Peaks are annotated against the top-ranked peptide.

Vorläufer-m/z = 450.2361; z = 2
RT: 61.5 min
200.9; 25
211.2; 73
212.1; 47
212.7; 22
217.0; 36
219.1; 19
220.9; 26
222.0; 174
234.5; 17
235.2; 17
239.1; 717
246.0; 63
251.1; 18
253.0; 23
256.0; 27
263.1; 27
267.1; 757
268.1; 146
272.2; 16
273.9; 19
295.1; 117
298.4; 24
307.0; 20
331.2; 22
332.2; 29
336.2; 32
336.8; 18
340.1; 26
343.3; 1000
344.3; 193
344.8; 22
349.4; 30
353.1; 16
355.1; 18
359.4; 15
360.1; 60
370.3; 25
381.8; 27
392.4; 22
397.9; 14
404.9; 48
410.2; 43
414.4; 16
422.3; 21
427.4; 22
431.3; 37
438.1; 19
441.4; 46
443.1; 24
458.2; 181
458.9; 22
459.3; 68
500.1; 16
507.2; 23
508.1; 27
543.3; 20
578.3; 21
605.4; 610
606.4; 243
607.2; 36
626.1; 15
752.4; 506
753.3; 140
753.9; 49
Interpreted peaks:
246.0 y2
343.3 y3
458.2 y4
605.4 y5
752.4 y6
295.1 b2
267.1 a2
606.4 y5 isotope
Putative IDs:
- FFFDPVK 99%
Chemical formula: C47H62N8O10 | Calculated monoisotopic mass: 898.4589 Da | Error: -1.4 ppm | Matched intensity: 56% | Cleavages seen: 5 of 6 | Precursor neutral mass: 898.458 Da | Residues whose order the peaks leave open: V6-K7

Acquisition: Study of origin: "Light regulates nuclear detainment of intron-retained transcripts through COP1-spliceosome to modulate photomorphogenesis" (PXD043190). The specimen is from Arabidopsis thaliana. Protein digestion was performed with trypsin. Fragment spectra were generated by HCD and measured on Orbitrap Fusion. Low-resolution MS/MS; allow 0.5 m/z on fragment masses.